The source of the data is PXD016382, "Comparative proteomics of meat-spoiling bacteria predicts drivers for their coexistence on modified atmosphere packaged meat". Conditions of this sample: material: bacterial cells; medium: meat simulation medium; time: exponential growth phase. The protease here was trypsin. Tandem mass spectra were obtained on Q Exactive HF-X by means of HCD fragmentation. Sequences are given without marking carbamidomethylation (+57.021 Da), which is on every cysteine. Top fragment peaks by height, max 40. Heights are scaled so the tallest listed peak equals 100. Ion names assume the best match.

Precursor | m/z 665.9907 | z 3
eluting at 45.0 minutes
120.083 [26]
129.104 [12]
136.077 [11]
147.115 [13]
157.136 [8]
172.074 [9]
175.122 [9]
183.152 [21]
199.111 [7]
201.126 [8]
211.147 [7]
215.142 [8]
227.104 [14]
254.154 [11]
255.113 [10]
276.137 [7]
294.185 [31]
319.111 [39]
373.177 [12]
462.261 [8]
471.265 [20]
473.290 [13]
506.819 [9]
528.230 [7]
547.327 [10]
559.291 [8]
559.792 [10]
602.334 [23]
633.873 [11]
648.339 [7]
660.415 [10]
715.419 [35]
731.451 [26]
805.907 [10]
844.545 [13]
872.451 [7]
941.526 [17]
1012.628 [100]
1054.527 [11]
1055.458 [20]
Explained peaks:
mz,ion
175.122,y1 +R
473.290,y4 +ANL
602.334,y5 +E
715.419,y6 +L
941.526,y8 +PE
471.265,y8(2+)
211.147,b2 +PI
1055.458,b9
528.230,b9(2+)
462.261,y8-18(2+)
183.152,a2
120.083,immonium F
Sequence: PIEDHFDSNPELEANLR
Match confidence: 90%
PTMs: none
Intensity explained: 32%
Cleavages seen: 6 of 16
From protein: UTP--glucose-1-phosphate uridylyltransferase (galU, A0AAW9JYN3)
Residues: 63-79
Protein's organism: Carnobacterium maltaromaticum
Precursor neutral mass: 1994.950 Da
Order not shown by the fragments: P1-I2, E3-N9, P10-E11, A14-L16